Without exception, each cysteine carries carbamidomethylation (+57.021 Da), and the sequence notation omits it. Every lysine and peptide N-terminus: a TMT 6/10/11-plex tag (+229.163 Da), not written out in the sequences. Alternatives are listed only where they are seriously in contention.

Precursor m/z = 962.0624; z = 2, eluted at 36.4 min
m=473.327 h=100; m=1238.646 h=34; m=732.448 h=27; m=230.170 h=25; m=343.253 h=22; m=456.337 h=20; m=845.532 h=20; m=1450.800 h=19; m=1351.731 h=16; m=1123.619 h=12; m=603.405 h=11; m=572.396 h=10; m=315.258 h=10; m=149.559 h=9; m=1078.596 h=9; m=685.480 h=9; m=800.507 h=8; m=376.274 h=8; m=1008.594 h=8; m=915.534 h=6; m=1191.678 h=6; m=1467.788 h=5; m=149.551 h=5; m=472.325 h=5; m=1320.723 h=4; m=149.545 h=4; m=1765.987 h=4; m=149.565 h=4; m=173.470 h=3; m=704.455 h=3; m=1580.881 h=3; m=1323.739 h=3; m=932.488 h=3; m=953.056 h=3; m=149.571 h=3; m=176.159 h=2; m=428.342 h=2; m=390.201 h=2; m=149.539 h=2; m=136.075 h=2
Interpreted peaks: 136.075 imm(Y) | 230.170 whole tag | 315.258 a_1 | 343.253 b_1 | 376.274 y_1 | 390.201 int. IFE | 428.342 a_2 | 456.337 b_2 | 473.327 y_2 | 572.396 y_3 | 603.405 b_3 | 685.480 y_4 | 704.455 a_4 | 732.448 b_4 | 800.507 y_5 | 845.532 b_5 | 915.534 y_6 | 953.056 p-H2O(2+) | 1008.594 b_6 | 1078.596 y_7 | 1123.619 b_7 | 1191.678 y_8 | 1238.646 b_8 | 1320.723 y_9 | 1323.739 a_9 | 1351.731 b_9 | 1450.800 b_10 | 1467.788 y_10 | 1580.881 y_11
Peptide matches:
1. IIFELYN[+0.9840]DIVPK: 0.99
PTMs: deamidation on N7
Matched intensity: 90%
Bond coverage: 11 of 11
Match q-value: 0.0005

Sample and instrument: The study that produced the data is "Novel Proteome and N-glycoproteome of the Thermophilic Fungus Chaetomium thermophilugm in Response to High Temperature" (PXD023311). Organism: Thermochaetoides thermophila. Digestion was done with trypsin. Acquisition details: instrument Q Exactive Plus, fragmentation HCD.